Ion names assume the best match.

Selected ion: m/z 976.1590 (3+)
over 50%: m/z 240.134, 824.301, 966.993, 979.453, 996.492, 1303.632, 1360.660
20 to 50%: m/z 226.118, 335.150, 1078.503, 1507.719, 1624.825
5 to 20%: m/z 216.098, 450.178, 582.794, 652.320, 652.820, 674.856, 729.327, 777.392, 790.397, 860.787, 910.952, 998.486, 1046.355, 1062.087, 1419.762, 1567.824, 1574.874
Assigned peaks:
- int PQ, 226.118
- int PAA, 240.134
- y2, 335.150
- y3, 450.178
- b12²⁺, 582.794
- y11²⁺, 652.320
- y11²⁺ 13C, 652.820
- b14²⁺, 674.856
- b7, 729.327
- y6, 777.392
- y8, 979.453
- b10, 996.492
- y11, 1303.632
- y12, 1360.660
- y13, 1507.719
Possible sequences: {"RMPGTDAPGIPAALAFGPQVSDTLLDC[Carbamidomethyl]R": "90%"}
Calculated monoisotopic mass: 2925.4477 Da
Explained intensity: 63%
Bonds covered: 11 of 27
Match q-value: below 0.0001
Protein match: Dynactin subunit 1 (DCTN1, Q14203)
Position in protein: 804-831
Taxon: Homo sapiens
Observed mass: 2925.455 Da

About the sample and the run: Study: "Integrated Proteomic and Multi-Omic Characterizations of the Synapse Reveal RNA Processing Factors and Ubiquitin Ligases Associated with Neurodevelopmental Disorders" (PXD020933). Species listed for the study: Homo sapiens and Mus musculus. PSD fractionation (sucrose/Triton/deoxycholate) or antibody immunoprecipitation from cortex lysate; SDS-PAGE, gel slices trypsin-digested, peptides extracted, stage-tip desalting; nanoLC (EASY-nLC1200) on Q Exactive Plus Orbitrap. Experimental condition: strain: hiPSC-derived induced neurons; material: induced neurons; time: 3 weeks; extract: postsynaptic density fraction. Protein digestion was performed with trypsin. Precursors were fragmented using HCD.